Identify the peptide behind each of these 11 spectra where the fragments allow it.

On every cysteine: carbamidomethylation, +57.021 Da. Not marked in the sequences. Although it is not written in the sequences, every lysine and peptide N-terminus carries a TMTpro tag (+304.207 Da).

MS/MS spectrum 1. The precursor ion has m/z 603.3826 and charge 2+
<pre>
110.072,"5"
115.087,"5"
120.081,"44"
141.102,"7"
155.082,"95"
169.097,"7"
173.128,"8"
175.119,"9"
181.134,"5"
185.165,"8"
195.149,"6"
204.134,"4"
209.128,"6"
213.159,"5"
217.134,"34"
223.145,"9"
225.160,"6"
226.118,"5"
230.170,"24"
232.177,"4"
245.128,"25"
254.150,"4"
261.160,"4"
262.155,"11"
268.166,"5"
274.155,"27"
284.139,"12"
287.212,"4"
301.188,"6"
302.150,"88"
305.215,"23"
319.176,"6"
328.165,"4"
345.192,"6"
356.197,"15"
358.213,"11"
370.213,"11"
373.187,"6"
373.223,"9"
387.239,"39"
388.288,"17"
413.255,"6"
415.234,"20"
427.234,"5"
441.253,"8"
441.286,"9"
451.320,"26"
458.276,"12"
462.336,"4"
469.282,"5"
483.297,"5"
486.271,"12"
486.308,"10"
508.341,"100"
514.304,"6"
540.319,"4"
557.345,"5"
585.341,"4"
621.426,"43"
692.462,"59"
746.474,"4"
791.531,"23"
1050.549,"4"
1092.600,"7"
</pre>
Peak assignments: nothing assigned
Candidate sequences: no confident match
Precursor neutral mass: 1204.751 Da

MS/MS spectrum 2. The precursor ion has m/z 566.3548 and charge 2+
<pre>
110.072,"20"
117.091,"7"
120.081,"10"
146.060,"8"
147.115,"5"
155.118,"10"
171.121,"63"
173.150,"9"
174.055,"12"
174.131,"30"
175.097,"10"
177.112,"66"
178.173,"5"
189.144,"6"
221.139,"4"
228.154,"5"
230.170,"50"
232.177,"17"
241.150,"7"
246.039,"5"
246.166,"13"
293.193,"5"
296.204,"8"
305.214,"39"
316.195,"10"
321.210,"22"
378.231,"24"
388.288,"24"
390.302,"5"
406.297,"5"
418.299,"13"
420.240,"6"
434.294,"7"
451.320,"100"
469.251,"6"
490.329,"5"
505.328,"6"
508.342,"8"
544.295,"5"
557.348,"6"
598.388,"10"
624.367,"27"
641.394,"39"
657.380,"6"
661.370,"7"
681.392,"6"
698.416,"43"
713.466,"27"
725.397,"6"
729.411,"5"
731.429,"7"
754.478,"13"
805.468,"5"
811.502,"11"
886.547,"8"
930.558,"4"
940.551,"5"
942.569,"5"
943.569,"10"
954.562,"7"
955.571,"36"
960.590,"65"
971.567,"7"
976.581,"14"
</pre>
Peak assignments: nothing assigned
Candidate sequences: no reliable match
Precursor neutral mass: 1130.695 Da

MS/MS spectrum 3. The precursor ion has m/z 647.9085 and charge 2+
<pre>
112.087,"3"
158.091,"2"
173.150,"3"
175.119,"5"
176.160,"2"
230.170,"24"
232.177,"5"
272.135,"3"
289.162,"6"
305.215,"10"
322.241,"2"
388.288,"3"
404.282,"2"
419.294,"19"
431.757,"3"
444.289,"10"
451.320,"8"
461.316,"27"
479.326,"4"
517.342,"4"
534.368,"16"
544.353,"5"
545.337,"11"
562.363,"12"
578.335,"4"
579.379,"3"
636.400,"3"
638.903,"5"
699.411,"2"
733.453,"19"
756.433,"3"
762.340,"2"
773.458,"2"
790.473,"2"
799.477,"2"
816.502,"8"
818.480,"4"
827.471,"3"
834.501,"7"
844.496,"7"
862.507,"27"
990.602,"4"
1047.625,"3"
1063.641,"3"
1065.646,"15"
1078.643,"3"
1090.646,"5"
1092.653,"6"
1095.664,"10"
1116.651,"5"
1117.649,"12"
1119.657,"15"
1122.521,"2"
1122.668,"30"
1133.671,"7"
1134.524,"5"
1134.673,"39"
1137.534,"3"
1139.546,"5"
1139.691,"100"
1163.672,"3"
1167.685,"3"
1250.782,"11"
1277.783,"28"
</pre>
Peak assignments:
451.320	y1
579.379	y3
636.400	y4
733.453	y5
834.501	y6
461.316	b1
562.363	b2
773.458	b5
844.496	b6
544.353	b2-18
545.337	b2-17
699.411	b4-17
756.433	b5-17
827.471	b6-17
534.368	a2
816.502	a6
638.903	precursor-18(2+)
112.087	Imm-R-17
305.215	intact tag
Candidate sequences:
1. RTPGGAK (95%)
Precursor mass error: +0.8 ppm
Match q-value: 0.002
Precursor neutral mass: 1293.802 Da
Order taken from the database: none

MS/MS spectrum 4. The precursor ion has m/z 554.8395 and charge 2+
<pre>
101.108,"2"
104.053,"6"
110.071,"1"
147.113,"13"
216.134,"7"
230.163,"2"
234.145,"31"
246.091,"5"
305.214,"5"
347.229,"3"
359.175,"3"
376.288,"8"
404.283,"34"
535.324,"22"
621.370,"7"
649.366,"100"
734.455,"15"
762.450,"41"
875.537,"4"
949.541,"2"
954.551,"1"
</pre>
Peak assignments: nothing assigned
Candidate sequences: unassigned
Precursor neutral mass: 1107.664 Da

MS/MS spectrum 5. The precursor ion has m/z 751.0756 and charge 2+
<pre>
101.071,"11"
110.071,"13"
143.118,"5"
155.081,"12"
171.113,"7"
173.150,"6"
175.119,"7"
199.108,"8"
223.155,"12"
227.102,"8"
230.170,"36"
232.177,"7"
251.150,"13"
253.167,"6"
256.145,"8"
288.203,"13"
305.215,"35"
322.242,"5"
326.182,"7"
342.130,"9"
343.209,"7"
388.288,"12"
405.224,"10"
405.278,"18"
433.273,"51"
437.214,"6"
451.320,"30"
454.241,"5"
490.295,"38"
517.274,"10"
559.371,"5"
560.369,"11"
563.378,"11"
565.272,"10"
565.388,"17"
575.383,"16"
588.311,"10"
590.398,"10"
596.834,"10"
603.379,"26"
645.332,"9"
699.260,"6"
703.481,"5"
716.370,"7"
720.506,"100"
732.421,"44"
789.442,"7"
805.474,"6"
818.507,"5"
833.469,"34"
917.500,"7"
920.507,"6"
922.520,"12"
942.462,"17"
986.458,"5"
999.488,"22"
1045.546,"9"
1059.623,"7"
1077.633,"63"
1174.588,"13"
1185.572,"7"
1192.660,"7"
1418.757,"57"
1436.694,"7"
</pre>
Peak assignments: nothing assigned
Candidate sequences: no peptide assigned
Precursor neutral mass: 1500.137 Da

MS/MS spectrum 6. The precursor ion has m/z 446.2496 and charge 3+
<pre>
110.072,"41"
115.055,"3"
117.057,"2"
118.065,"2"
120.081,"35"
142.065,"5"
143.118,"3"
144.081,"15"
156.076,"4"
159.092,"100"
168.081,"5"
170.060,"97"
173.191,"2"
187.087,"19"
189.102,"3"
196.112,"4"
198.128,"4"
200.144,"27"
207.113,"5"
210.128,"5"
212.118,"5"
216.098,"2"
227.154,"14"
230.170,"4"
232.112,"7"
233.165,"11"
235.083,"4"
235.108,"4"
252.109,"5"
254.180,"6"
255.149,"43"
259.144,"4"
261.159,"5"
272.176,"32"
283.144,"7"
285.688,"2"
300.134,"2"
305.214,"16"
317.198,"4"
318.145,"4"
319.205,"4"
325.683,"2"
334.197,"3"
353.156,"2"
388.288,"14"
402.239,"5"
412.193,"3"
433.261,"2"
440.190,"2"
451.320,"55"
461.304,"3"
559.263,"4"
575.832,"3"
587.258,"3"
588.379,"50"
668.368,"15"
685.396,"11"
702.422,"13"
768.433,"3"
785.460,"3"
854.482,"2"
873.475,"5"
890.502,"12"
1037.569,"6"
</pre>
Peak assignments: nothing assigned
Candidate sequences: no peptide assigned
Precursor neutral mass: 1335.727 Da

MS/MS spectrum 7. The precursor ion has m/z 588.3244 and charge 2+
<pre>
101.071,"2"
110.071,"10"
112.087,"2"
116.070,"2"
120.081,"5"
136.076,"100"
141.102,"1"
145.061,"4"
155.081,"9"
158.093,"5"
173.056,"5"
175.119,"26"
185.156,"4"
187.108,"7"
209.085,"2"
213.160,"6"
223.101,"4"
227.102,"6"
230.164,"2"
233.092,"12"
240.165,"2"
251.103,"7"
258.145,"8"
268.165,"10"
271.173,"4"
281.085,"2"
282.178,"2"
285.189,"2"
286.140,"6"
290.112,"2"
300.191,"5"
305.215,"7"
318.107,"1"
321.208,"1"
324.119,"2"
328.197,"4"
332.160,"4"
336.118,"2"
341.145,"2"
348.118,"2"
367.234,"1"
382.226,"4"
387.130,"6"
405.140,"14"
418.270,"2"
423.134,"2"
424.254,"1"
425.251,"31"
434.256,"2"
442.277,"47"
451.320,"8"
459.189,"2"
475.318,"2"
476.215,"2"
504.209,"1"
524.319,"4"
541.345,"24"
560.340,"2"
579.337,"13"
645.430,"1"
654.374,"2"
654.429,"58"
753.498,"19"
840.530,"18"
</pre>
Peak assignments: nothing assigned
Candidate sequences: unassigned
Precursor neutral mass: 1174.634 Da

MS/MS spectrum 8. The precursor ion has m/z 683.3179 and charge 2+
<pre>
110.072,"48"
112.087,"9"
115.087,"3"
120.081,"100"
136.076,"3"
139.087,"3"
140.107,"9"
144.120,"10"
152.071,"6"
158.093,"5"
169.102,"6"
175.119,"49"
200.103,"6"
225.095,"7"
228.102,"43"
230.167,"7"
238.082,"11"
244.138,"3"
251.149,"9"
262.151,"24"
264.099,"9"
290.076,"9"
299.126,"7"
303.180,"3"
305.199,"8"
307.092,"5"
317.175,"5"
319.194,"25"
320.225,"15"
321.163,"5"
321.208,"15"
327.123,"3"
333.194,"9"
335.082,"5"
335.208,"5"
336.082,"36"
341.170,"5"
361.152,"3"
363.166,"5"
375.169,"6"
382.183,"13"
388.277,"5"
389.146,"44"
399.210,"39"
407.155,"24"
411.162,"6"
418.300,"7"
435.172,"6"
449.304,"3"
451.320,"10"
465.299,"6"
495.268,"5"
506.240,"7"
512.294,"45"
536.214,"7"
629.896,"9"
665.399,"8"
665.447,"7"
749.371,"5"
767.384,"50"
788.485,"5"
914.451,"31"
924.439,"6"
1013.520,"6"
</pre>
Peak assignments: nothing assigned
Candidate sequences: no confident match
Precursor neutral mass: 1364.621 Da

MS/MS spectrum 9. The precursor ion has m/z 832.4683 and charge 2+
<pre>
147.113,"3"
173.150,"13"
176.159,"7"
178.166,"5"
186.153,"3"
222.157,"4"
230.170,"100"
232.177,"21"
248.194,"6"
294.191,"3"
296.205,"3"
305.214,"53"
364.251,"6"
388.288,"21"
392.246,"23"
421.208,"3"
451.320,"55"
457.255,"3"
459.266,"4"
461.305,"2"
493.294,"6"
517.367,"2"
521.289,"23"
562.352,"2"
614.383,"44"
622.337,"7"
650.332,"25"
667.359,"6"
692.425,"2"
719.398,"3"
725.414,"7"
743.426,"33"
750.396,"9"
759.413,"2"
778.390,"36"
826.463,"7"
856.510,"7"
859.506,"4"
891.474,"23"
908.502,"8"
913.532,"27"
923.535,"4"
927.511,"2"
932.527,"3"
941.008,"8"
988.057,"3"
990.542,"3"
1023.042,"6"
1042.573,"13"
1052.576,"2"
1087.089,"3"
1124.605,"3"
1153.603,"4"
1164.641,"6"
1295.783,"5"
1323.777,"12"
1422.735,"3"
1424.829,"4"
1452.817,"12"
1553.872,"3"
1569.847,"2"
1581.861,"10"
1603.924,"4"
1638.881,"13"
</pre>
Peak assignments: nothing assigned
Candidate sequences: no confident match
Precursor neutral mass: 1662.922 Da

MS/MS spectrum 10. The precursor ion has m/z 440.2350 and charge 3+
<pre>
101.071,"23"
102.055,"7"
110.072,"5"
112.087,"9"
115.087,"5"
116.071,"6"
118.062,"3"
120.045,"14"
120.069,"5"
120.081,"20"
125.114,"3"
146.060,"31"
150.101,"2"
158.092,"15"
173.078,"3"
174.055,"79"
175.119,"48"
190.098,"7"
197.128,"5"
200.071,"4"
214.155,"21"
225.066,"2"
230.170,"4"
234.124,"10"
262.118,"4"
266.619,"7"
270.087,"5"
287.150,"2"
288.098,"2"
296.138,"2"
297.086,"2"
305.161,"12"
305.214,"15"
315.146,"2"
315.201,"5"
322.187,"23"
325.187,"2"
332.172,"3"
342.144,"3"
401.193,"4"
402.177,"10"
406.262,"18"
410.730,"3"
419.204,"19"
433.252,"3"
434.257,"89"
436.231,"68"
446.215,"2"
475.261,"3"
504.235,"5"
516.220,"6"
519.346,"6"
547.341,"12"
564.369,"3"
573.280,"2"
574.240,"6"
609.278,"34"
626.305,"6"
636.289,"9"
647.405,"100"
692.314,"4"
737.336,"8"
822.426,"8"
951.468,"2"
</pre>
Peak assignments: nothing assigned
Candidate sequences: no reliable match
Precursor neutral mass: 1317.683 Da

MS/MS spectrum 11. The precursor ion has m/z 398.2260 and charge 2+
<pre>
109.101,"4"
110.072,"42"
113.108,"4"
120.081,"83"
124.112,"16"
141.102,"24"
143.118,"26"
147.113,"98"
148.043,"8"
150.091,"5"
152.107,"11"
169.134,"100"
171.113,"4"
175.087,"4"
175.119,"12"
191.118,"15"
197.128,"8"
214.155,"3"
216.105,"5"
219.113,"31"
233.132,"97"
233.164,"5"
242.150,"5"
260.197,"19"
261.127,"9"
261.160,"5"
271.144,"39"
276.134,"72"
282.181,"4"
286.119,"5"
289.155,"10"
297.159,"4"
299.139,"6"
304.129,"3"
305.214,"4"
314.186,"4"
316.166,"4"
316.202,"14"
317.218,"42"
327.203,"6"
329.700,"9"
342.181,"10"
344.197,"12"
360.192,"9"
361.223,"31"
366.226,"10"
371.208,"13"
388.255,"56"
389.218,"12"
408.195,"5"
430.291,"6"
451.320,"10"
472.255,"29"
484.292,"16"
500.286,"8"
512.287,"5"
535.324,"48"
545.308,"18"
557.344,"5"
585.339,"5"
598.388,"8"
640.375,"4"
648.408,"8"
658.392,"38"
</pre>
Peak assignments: nothing assigned
Candidate sequences: unassigned
Precursor neutral mass: 794.437 Da

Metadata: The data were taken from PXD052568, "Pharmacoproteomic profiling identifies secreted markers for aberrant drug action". Biological source: Homo sapiens. Secretome or cell samples prepared by SP3 with trypsin/LysC digestion, TMT or TMTpro labelling, and high-pH reversed-phase fractionation. Nano-LC C18 (50 cm) separation, data-dependent HCD on Q Exactive or Orbitrap Fusion Lumos. Enzyme: trypsin.